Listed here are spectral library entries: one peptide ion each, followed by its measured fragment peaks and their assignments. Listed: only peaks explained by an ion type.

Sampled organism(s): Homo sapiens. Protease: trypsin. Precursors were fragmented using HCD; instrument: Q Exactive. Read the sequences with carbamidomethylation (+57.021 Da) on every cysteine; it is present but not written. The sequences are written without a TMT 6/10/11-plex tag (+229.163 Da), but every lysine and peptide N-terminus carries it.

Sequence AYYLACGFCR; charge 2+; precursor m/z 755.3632
```
mz:120.081 ab:23 F immonium
mz:133.043 ab:14 C(cam) immonium
mz:136.076 ab:17 Y immonium
mz:158.092 ab:9 y1-NH3
mz:175.119 ab:22 y1
mz:218.059 ab:3 int. CG
mz:230.170 ab:100 cleaved tag
mz:232.075 ab:2 int. AC
mz:273.212 ab:21 a1
mz:277.154 ab:3 int. YL
mz:289.097 ab:3 int. ACG
mz:301.207 ab:32 b1
mz:308.107 ab:3 int. FC
mz:318.123 ab:21 y2-NH3
mz:327.133 ab:3 int. YY
mz:335.149 ab:2 y2
mz:365.128 ab:10 int. CGF
mz:436.276 ab:11 a2
mz:464.270 ab:23 b2
mz:465.190 ab:3 y3-NH3
mz:522.214 ab:3 y4-NH3
mz:525.158 ab:2 int. CGFC
mz:539.239 ab:8 y4
mz:599.338 ab:10 a3
mz:627.334 ab:45 b3
mz:682.242 ab:5 y5-NH3
mz:699.271 ab:2 y5
mz:740.418 ab:27 b4
mz:753.283 ab:5 y6-NH3
mz:770.308 ab:11 y6
mz:811.455 ab:20 b5
mz:883.391 ab:8 y7
mz:971.486 ab:9 b6
mz:1028.510 ab:11 b7
mz:1046.455 ab:14 y8
mz:1209.514 ab:23 y9
```
Match probability: 99%

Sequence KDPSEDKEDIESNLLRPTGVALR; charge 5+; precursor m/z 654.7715
```
mz:158.092 ab:3 y1-NH3
mz:175.119 ab:14 y1
mz:230.170 ab:15 cleaved tag
mz:294.218 ab:2 b1(2+)
mz:351.731 ab:100 b2(2+)
mz:426.756 ab:2 y8-NH3(2+)
mz:515.333 ab:2 y5
mz:565.807 ab:6 b6(2+)
mz:577.984 ab:14 b9(3+)
mz:615.679 ab:2 b10(3+)
mz:616.380 ab:2 y6
mz:648.891 ab:5 y12(2+)
mz:651.372 ab:2 precursor-NH3(5+)
mz:658.695 ab:2 b11(3+)
mz:687.704 ab:2 b12(3+)
mz:702.456 ab:4 b2
mz:713.431 ab:16 y7
mz:714.082 ab:8 y17(3+)
mz:725.717 ab:5 b13(3+)
mz:763.414 ab:2 b14(3+)
mz:769.953 ab:11 y14(2+)
mz:824.448 ab:2 y20(3+)
mz:827.467 ab:4 y15(2+)
mz:852.504 ab:3 y8-NH3
mz:856.799 ab:31 y21(3+)
mz:891.994 ab:2 y16(2+)
mz:965.590 ab:3 y9-NH3
mz:971.207 ab:2 b20(3+)
mz:994.890 ab:2 b21(3+)
```
Match probability: 99%

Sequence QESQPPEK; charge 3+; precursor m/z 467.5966
```
mz:195.113 ab:2 int. PP
mz:199.107 ab:5 int. PE-CO
mz:227.102 ab:4 int. PE
mz:230.170 ab:79 cleaved tag
mz:301.689 ab:54 y3(2+)
mz:330.234 ab:12 a1
mz:350.215 ab:37 y4(2+)
mz:358.228 ab:49 b1
mz:376.275 ab:65 y1
mz:459.276 ab:15 a2
mz:487.271 ab:48 b2
mz:487.307 ab:17 y2-H2O
mz:505.318 ab:45 y2
mz:546.307 ab:14 a3
mz:556.292 ab:26 b3-H2O
mz:574.302 ab:46 b3
mz:584.359 ab:2 y3-H2O
mz:602.370 ab:100 y3
mz:674.366 ab:23 a4
mz:684.349 ab:5 b4-H2O
mz:699.422 ab:24 y4
mz:702.361 ab:33 b4
```
Match probability: 99%